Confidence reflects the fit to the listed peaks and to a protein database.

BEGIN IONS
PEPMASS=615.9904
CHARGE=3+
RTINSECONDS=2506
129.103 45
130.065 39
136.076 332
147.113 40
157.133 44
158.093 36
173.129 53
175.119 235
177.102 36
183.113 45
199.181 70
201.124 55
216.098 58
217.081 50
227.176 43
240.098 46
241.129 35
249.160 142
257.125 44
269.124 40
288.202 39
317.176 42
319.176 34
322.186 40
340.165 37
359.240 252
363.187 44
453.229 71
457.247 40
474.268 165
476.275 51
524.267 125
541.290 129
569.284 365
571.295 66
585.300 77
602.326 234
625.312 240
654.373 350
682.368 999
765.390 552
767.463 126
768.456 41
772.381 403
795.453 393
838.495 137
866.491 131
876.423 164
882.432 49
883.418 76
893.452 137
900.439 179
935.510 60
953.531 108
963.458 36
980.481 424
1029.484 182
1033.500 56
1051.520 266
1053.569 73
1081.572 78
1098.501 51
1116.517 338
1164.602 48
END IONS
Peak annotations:
- y1, 175.119
- y2, 288.202
- y3, 359.240
- y4, 474.268
- y5, 602.326
- y6, 765.390
- y7, 893.452
- y8, 980.481
- y9, 1051.520
- y10, 1164.602
- b4, 569.284
- b5, 682.368
- b6, 795.453
- b7, 866.491
- b8, 953.531
- b9, 1081.572
- b9^2+, 541.290
- y1-NH3, 158.093
- y5-NH3, 585.300
- y7-NH3, 876.423
- y8-NH3, 963.458
- y9-H2O, 1033.500
- b2-NH3, 269.124
- b8-H2O, 935.510
- a5, 654.373
- a7, 838.495
- int LL-CO, 199.181
- int SQ, 216.098
- int LL, 227.176
- imm(Y), 136.076
Assignment: REPWLLASQYQDAIR
Conf.: high, 99%
Elemental formula: C83H128N24O24 | Calculated monoisotopic mass: 1844.9533 Da | Bond coverage: 11 of 14 | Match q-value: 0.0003 | From protein: Neutral alpha-glucosidase AB (Ganab, Q8BHN3) | Measured neutral mass: 1844.949 Da | Residues the ladder does not order: R1-W4

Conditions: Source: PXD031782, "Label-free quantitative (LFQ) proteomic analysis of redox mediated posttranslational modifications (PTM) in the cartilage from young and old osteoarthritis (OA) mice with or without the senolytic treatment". Sample origin: Mus musculus. The study asks whether intra-articular senolytic treatment (UBX0101, a p53/MDM2 interaction inhibitor) changes oxidative post-translational modifications (advanced glycation and lipoxidation end products) and protein abundance in knee joint cartilage of young and aged mice with surgically induced osteoarthritis. Young (10 week) and aged (19 month) male mice received anterior cruciate ligament transection and then vehicle or UBX0101 injections, and cartilage proteins were analysed by label-free proteomics. Experimental condition: strain: C57BL/6; material: knee joint cartilage; health: osteoarthritis (anterior cruciate ligament transection). Proteins were cut into peptides with trypsin. Measurements were performed with Q Exactive HF as the instrument.